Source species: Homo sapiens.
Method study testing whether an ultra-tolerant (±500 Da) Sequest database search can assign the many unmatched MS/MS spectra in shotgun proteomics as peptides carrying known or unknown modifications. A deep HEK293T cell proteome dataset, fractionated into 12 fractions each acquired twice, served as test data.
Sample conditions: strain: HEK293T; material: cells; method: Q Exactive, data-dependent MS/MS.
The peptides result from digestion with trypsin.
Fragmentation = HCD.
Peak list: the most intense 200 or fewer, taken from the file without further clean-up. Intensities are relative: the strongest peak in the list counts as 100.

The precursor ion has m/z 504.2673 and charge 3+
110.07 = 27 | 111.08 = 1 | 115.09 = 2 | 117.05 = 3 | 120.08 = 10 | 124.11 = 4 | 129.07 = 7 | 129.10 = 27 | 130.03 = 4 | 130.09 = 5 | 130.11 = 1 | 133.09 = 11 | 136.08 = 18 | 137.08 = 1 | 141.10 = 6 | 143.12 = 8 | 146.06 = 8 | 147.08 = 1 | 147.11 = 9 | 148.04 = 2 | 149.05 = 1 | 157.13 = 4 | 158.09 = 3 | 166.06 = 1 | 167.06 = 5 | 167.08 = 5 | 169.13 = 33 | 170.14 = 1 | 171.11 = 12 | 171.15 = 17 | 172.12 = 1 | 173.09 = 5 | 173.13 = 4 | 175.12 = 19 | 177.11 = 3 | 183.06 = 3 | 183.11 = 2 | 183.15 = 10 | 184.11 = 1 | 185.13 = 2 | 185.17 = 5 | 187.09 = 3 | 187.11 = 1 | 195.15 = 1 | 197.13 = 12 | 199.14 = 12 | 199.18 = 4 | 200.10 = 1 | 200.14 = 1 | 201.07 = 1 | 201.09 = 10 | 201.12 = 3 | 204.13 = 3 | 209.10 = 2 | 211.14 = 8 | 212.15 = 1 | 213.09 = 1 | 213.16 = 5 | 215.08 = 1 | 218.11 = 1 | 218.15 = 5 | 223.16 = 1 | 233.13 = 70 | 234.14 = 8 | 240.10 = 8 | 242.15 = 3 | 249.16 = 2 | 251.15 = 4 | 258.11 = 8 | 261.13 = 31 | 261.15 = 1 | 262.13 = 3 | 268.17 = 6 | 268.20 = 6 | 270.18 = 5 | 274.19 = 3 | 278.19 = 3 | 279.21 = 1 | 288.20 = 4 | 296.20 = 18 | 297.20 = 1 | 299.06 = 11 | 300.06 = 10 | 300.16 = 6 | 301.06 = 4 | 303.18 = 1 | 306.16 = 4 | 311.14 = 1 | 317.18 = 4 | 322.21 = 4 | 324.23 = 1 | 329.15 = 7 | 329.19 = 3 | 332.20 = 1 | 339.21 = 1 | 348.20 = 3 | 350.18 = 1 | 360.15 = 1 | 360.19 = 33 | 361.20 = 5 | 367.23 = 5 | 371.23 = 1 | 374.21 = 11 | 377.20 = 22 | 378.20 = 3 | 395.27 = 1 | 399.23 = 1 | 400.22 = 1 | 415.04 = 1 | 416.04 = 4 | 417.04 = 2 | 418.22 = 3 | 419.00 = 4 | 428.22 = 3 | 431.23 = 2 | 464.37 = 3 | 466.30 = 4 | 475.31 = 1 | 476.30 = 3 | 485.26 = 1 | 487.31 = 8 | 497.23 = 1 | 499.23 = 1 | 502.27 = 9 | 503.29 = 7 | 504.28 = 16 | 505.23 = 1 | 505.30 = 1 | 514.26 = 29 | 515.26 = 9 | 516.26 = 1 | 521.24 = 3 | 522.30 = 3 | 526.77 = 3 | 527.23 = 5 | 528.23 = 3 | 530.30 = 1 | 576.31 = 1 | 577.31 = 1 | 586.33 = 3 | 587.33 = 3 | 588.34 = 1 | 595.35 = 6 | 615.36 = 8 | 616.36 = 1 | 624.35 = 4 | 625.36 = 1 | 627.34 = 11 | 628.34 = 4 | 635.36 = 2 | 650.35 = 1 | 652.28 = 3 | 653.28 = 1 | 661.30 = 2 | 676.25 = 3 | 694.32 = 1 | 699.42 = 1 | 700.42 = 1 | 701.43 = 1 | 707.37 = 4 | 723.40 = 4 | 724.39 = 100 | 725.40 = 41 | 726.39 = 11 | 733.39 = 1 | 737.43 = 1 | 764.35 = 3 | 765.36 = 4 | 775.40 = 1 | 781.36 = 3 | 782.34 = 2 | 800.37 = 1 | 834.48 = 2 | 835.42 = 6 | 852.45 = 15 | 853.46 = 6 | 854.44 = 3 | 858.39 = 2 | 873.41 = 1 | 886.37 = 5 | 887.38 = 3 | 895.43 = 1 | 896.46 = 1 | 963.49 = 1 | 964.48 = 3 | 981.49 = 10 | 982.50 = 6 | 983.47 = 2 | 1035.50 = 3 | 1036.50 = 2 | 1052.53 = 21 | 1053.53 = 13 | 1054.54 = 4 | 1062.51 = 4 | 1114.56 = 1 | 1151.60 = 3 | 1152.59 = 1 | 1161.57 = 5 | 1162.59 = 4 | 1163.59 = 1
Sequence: M[Oxidation]LVVAEQPLHAMR, 0.99
Modifications: oxidation on M1
Molecular formula: C65H111N19O18S2
Monoisotopic mass: 1509.7796 Da
Matched intensity: 61%
Backbone bonds with an ion: 11 of 12
Protein's organism: Homo sapiens
Neutral mass: 1509.780 Da
Order not fixed by the main ion series: M1-L2
Peak identities:
- 724.39: y6+
- 233.13: a2+
- 725.40: y6+ iso1
- 360.19: b3+
- 261.13: b2+
- 514.26: y4+
- 110.07: immonium H
- 377.20: y3+
- 1052.53: y9+
- 175.12: y1+
- 296.20: b3-CH4SO+
- 171.15: VV-CO internal
- 852.45: y7+
- 1053.53: y9+ iso1
- 171.11: VA internal
- 199.14: VV internal
- 197.13: b2-CH4SO+
- 627.34: y5+
- 726.39: y6+ iso2
- 201.09: AE internal
- 183.15: PL-CO internal
- 981.49: y8+
- 515.26: y4+ iso1
- 240.10: EQ-H2O internal
- 234.14: a2+ iso1
- 258.11: EQ internal
- 211.14: PL internal
- 143.12: VA-CO internal
- 329.15: AEQ internal
- 982.50: y8+ iso1
- 853.46: y7+ iso1
- 300.16: VAE internal
- 595.35: b6-CH4SO+
- 213.16: LV internal
- 361.20: b3+ iso1
- 270.18: VVA internal
- 173.09: AE-CO internal
- 185.17: LV-CO internal
- 723.40: b7-CH4SO+
- 306.16: y2+
- 1054.54: y9+ iso2
- 466.30: b5-CH4SO+
- 251.15: LH internal
- 707.37: y6-NH3+
- 628.34: y5+ iso1
- 158.09: y1-NH3+
- 378.20: y3+ iso1
- 428.22: VAEQ internal
- 1035.50: y9-NH3+
- 1151.60: y10+
- 418.22: y7-NH3++
- 262.13: b2+ iso1
- 348.20: PLH internal
- 526.77: y9++
- 209.10: HA internal
- 1036.50: y9-NH3+ iso1
- 963.49: y8-H2O+
- 497.23: y4-NH3+
- 297.20: b3-CH4SO+ iso1
- 399.23: VVAE internal
- 516.26: y4+ iso2
- 530.30: b5+
- 332.20: a3+
- 339.21: QPL internal
- 311.14: AEQ-H2O internal
- 111.08: immonium H iso1
- 576.31: y10++
- 223.16: LH-CO internal
- 212.15: PL internal iso1
- 172.12: VA internal iso1
- 395.27: b4-CH4SO+